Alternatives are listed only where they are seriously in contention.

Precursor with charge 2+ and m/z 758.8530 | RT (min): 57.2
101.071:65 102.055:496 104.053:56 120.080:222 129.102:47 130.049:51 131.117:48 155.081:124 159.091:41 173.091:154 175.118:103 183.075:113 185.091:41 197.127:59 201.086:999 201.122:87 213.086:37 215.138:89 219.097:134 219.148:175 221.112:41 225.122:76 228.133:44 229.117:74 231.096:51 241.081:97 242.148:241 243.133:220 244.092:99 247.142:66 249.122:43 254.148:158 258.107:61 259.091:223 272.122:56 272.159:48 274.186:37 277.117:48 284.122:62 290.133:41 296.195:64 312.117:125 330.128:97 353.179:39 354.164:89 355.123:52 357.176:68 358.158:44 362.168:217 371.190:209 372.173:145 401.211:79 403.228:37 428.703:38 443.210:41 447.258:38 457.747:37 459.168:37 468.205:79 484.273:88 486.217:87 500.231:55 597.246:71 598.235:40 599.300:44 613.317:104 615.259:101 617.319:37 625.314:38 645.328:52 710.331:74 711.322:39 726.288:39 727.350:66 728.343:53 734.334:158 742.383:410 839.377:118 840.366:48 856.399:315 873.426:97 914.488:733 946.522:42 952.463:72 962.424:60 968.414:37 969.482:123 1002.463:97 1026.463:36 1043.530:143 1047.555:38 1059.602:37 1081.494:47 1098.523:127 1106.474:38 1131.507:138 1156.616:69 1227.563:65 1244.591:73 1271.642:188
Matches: {"LQELENELEEAEA": 0.99}
Formula: C63H101N15O28; Theoretical neutral mass: 1515.6940 Da; Backbone bonds with an ion: 10 of 12; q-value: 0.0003; Source protein: Tropomyosin-like (LOC116303629, A0A6P8IPS3); Position in protein: 127-139; Precursor neutral mass: 1515.691 Da; Cleavage: one end was not made by the enzyme
Annotated peaks: {"201.09": "y2-H2O", "102.06": "imm(E)", "856.40": "b7", "242.15": "b2", "371.19": "b3", "372.17": "internal ELE", "219.10": "y2", "1098.52": "b9", "312.12": "internal EEA-H2O", "969.48": "b8", "839.38": "b7-NH3", "613.32": "b5", "330.13": "internal EEA", "354.16": "b3-NH3", "484.27": "b4", "486.22": "internal ELEN", "225.12": "b2-NH3", "710.33": "b6-NH3", "952.46": "b8-NH3", "357.18": "internal LEN", "727.35": "b6", "1227.56": "b10", "101.07": "imm(Q)", "272.12": "y3-H2O", "500.23": "internal QELE", "1081.49": "b9-NH3", "443.21": "internal LEEA", "290.13": "y3", "353.18": "b3-H2O", "459.17": "internal EEAE"}

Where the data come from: The biological material was derived from Actinia fragacea. Recorded for this sample: extract: SDT buffer protein extract, trypsin digest. Cleavage enzyme: trypsin. Instrument: Q Exactive HF (fragmentation by HCD).